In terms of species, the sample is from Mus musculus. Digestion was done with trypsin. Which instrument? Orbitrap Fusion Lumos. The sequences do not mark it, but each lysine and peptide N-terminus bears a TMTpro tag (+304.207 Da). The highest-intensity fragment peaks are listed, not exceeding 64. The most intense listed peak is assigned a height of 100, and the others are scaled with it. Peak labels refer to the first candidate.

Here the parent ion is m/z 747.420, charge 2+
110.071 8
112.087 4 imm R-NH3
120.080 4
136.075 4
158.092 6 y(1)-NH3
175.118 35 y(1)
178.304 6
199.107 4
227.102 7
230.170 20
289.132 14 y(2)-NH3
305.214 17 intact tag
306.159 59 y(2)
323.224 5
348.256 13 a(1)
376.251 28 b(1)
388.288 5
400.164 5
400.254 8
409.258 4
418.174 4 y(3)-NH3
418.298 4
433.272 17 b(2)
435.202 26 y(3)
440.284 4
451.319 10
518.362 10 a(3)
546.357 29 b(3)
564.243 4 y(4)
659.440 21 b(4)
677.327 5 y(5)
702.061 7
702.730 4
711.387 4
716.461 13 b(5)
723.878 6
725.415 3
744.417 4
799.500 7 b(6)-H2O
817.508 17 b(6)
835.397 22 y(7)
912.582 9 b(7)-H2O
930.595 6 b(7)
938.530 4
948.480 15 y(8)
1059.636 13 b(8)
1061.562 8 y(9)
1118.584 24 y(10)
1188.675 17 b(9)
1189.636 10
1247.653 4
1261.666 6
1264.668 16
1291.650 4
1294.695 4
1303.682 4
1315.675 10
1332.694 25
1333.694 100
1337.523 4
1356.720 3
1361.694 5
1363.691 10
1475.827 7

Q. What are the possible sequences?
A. AGLLGTLEEMR (99%)

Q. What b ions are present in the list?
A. b1, b2, b3, b4, b5, b6, b7, b8 and b9.